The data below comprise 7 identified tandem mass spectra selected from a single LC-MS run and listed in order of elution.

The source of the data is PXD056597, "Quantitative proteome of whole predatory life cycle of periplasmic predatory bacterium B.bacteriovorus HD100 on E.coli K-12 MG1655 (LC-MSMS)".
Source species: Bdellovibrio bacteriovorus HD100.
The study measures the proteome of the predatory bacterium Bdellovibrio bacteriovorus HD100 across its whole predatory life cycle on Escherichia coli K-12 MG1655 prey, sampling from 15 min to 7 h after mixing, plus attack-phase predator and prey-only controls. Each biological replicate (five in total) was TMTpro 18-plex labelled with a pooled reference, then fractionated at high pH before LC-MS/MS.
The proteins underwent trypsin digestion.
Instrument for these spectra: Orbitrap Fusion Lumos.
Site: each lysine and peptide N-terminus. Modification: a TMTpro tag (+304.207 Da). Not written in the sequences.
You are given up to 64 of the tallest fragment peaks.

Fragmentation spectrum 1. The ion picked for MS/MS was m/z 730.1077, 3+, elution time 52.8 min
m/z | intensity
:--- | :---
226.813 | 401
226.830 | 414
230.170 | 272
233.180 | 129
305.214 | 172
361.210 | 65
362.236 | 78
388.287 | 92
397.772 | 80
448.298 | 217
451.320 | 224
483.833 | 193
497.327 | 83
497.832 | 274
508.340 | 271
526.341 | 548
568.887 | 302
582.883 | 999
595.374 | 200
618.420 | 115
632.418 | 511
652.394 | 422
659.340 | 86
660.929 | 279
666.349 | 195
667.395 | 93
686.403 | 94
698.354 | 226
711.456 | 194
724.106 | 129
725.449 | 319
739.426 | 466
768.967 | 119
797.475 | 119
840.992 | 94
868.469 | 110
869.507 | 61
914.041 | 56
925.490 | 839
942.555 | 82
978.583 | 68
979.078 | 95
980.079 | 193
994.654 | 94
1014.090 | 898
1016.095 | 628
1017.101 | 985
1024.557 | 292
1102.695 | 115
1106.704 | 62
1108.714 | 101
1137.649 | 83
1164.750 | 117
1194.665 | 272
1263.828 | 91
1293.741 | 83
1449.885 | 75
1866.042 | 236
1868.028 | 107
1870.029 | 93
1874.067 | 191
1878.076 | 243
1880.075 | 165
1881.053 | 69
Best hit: GKTVGLVGESGSGK
Certainty: secure
Ion assignments: 305.214 cleaved tag; 361.210 y5-H2O++; 362.236 b1; 397.772 b2++; 448.298 b3++; 451.320 y1; 497.832 b4++; 508.340 y2; 526.341 b5++; 582.883 b6++; 595.374 y3; 632.418 b7++; 652.394 y4; 660.929 b8++; 724.106 prec-H2O+++; 725.449 b9++; 739.426 y5; 768.967 b10++; 797.475 b11++; 840.992 b12++; 868.469 y6; 869.507 b13++; 914.041 y13++; 925.490 y7; 994.654 b4; 1024.557 y8; 1137.649 y9; 1164.750 b6; 1194.665 y10; 1263.828 b7; 1293.741 y11; 1449.885 b9

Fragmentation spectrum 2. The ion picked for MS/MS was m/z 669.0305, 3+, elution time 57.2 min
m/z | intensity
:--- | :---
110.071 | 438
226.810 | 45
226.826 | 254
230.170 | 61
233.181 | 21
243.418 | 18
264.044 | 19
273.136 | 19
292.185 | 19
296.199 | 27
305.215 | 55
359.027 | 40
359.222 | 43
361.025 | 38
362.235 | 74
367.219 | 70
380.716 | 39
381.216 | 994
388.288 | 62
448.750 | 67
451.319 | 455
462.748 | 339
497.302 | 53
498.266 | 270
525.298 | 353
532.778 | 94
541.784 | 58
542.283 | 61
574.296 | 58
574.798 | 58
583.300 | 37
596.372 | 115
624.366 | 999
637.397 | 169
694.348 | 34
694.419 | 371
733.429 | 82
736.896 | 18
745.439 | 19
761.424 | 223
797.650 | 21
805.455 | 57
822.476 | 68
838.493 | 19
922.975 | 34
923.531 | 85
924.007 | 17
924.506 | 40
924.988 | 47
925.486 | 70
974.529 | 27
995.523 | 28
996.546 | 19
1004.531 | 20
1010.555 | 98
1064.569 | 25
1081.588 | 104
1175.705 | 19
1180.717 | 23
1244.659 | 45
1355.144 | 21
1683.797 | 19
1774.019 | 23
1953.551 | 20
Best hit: GYVHYASTQGWK
Certainty: secure
Ion assignments: 110.071 Imm-H; 305.215 cleaved tag; 362.235 b1; 381.216 b4++; 451.319 y1; 462.748 b5++; 497.302 a2; 498.266 b6++; 525.298 b2; 532.778 b7-H2O++; 541.784 b7++; 542.283 b7++ iso1; 583.300 b8-H2O++; 596.372 a3; 624.366 b3; 637.397 y2; 694.419 y3; 733.429 a4; 761.424 b4; 805.455 y4-NH3; 822.476 y4; 923.531 y5; 995.523 b6; 1010.555 y6; 1081.588 y7; 1244.659 y8

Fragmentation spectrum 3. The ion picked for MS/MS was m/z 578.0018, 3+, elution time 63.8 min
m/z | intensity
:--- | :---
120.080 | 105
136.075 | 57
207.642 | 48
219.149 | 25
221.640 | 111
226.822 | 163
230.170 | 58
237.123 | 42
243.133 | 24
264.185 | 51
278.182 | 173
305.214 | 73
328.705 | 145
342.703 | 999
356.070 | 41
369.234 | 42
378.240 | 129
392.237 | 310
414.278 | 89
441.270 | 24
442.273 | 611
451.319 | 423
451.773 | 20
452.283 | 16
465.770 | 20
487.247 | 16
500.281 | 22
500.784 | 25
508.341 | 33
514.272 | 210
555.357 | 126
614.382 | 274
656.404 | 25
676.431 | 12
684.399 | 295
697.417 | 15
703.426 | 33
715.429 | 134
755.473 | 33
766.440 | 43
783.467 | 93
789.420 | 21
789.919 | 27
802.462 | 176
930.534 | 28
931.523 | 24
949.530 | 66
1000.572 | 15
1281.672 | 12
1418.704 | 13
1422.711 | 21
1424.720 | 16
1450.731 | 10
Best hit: HLEVFSTYK
Certainty: secure
Ion assignments: 120.080 Imm-F; 136.075 Imm-Y; 221.640 b1++; 243.133 int(LE); 278.182 b2++; 305.214 cleaved tag; 342.703 b3++; 392.237 b4++; 414.278 a1; 442.273 b1; 451.319 y1; 465.770 b5++; 500.281 b6-H2O++; 500.784 b6-H2O++ iso1; 555.357 b2; 614.382 y2; 656.404 a3; 684.399 b3; 697.417 y3-H2O; 715.429 y3; 755.473 a4; 783.467 b4; 802.462 y4; 930.534 b5; 931.523 y5-H2O; 949.530 y5; 1281.672 b8

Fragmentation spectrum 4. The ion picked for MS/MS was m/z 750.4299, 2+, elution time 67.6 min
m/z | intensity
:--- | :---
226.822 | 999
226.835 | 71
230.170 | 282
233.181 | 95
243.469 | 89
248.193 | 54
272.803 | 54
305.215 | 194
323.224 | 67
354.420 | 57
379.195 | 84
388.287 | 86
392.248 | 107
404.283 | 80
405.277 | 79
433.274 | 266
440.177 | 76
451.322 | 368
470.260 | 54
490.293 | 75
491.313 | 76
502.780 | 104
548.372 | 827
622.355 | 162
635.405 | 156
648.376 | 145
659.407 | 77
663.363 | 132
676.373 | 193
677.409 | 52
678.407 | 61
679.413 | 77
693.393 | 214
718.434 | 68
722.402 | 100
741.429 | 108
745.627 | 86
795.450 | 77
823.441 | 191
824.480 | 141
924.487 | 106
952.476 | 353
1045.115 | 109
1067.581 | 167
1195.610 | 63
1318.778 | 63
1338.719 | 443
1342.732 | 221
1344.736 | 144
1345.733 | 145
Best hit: QGWFEPK
Certainty: secure
Ion assignments: 305.215 cleaved tag; 405.277 a1; 433.274 b1; 451.322 y1; 490.293 b2; 548.372 y2; 648.376 a3; 659.407 y3-H2O; 676.373 b3; 677.409 y3; 741.429 prec-H2O++; 795.450 a4; 823.441 b4; 824.480 y4; 924.487 a5; 952.476 b5; 1067.581 y6

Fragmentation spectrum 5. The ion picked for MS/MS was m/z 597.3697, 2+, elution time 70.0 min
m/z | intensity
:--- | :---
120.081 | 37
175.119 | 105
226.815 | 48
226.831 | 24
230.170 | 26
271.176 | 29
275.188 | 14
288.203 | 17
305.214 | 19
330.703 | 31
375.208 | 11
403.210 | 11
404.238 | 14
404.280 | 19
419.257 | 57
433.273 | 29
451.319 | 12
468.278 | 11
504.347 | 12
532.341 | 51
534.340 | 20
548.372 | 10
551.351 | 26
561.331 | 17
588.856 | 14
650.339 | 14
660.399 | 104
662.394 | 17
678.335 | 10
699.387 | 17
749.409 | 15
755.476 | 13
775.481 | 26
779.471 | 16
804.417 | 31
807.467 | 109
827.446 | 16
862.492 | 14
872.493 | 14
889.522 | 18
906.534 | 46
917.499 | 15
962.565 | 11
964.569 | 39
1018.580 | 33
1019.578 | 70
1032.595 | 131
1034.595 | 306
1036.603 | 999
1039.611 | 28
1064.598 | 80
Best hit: NIQFVLR
Certainty: secure
Ion assignments: 120.081 Imm-F; 175.119 y1; 271.176 y2-NH3; 288.203 y2; 305.214 cleaved tag; 419.257 b1; 504.347 a2; 532.341 b2; 534.340 y4; 588.856 prec-NH3++; 660.399 b3; 662.394 y5; 775.481 y6; 779.471 a4; 807.467 b4; 906.534 b5

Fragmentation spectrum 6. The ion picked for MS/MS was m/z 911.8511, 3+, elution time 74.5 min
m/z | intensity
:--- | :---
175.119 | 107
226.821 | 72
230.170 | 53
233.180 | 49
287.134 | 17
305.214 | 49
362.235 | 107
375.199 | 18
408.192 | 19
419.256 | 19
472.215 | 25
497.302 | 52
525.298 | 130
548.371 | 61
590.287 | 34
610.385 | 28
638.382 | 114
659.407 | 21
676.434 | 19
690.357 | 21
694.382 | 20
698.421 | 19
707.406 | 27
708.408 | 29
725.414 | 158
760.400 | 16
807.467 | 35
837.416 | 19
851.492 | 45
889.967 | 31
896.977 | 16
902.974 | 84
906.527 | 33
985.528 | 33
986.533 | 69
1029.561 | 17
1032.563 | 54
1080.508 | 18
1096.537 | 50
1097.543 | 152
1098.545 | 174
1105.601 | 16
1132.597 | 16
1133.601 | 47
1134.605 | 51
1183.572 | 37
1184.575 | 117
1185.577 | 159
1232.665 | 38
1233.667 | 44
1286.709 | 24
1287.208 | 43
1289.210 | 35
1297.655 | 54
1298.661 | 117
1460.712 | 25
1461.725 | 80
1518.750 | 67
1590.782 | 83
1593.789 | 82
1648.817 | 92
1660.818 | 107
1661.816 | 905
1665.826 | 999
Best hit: NFQLVSEFKPSGDQPK
Certainty: probable
Ion assignments: 305.214 cleaved tag; 419.256 b1; 548.371 y2; 659.407 y3-NH3; 676.434 y3; 694.382 b3; 807.467 b4; 851.492 b9++; 906.527 b5; 1029.561 b13++; 1032.563 y7; 1133.601 b15-NH3++
Likely co-fragmented peptide: GYLSPYFVTNAER/2 at m/z 910.98, with 175.119 y1; 375.199 y3; 525.298 b2; 590.287 y5; 638.382 b3; 725.414 b4; 985.528 b6; 1096.537 y9; 1132.597 b7; 1183.572 y10

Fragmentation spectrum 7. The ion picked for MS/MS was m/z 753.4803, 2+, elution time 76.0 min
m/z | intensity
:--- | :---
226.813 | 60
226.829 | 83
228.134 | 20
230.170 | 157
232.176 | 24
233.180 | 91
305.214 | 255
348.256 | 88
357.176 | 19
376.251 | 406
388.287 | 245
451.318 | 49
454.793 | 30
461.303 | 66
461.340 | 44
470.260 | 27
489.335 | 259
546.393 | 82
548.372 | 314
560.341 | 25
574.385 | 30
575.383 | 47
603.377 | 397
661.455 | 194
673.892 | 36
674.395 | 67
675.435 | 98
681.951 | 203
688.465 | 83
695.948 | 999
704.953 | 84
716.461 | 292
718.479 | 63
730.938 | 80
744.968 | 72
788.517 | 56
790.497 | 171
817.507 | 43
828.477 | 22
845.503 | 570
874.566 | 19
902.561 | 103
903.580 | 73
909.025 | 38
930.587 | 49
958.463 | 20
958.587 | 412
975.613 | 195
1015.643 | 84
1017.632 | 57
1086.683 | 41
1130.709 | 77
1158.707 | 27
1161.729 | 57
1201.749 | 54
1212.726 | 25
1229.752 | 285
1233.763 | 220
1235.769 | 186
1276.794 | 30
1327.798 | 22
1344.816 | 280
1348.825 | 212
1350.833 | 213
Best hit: ALNIELKP
Certainty: secure
Ion assignments: 228.134 int(LN); 305.214 cleaved tag; 348.256 a1; 357.176 int(NIE); 376.251 b1; 461.340 a2; 470.260 int(LNIE); 489.335 b2; 546.393 int(LK); 548.372 y2; 575.383 a3; 603.377 b3; 661.455 y3; 675.435 int(ELK); 688.465 a4; 695.948 b7++; 716.461 b4; 744.968 prec-NH3++; 788.517 int(IELK); 790.497 y4; 817.507 a5; 828.477 b5-NH3; 845.503 b5; 903.580 y5; 930.587 a6; 958.587 b6; 1017.632 y6; 1130.709 y7